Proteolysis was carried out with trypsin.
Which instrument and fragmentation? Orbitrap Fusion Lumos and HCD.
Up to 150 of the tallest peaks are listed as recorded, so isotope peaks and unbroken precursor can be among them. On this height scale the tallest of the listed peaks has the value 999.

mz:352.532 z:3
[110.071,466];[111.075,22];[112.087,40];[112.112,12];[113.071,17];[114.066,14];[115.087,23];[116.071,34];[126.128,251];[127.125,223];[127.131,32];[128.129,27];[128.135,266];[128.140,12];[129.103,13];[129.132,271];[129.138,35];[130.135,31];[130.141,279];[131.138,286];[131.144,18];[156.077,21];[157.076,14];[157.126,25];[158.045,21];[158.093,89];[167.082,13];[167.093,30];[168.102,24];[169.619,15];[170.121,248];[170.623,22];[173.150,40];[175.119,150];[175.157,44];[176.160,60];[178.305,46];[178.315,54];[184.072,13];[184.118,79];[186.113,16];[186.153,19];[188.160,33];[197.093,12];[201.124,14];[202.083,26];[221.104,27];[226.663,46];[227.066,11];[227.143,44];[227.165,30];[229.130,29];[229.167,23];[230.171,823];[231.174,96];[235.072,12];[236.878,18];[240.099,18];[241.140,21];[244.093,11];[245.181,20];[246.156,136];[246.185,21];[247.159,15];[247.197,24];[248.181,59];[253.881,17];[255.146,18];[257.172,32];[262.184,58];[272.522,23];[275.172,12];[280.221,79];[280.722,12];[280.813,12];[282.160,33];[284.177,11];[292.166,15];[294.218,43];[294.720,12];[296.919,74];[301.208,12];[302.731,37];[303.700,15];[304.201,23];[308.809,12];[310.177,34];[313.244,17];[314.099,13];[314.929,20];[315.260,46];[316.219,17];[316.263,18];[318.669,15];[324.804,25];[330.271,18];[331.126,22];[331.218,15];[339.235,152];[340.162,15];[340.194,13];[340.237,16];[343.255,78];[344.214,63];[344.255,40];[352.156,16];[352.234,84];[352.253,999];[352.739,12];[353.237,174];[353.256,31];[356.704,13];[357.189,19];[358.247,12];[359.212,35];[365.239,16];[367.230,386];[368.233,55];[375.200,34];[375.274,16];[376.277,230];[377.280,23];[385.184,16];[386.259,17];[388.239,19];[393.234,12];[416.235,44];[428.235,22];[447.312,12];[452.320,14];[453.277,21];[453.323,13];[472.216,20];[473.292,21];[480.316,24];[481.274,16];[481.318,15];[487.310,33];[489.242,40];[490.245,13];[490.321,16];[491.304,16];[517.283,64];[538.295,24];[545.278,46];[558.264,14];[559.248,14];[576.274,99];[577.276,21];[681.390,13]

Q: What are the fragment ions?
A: 175.119 [y1 +R]; 246.156 [y2 +A]; 375.200 [y3 +E]; 489.242 [y4 +N]; 576.274 [y5 +S]; 367.230 [b1 +[+229.1629]-H]; 184.118 [b1^2]; 480.316 [b2 +L]; 284.177 [b3^2 +S]; 681.390 [b4 +N]; 158.093 [y1-NH3]; 229.130 [y2-NH3]; 357.189 [y3-H2O]; 472.216 [y4-NH3]; 558.264 [y5-H2O]; 559.248 [y5-NH3]; 275.172 [b3-H2O^2]; 339.235 [a1]; 452.320 [a2]; 331.126 [int(SNE)]; 110.071 [imm H]; 112.087 [imm R-NH3]; 230.171 [cleaved tag]; 126.128 [reporter]; 127.125 [reporter]; 127.131 [reporter]; 128.129 [reporter]; 128.135 [reporter]; 128.140 [reporter]; 129.132 [reporter]; 129.138 [reporter]; 130.135 [reporter]; 130.141 [reporter]; 131.138 [reporter]; 131.144 [reporter]; 111.075 [imm H iso1]; 231.174 [cleaved tag iso1]; 247.159 [y2 iso1]; 340.237 [a1 iso1]; 368.233 [b1 iso1]; 481.318 [b2 iso1]; 490.245 [y4 iso1]; 577.276 [y5 iso1]

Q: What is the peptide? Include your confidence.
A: [+229.1629]-HLSNEAR
Match probability: 0.99
Competing matches: -

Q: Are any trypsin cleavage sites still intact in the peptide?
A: None.

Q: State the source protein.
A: DNA topoisomerase 3-beta (At2g32000, F4ISQ7), residues 100 to 106 (not unique: other genes encoding it, 3).

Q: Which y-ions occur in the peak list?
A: y1, y2, y3, y4 and y5.

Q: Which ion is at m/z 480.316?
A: m/z 480.316: b2, the first 2 residues (HL), charge 1+.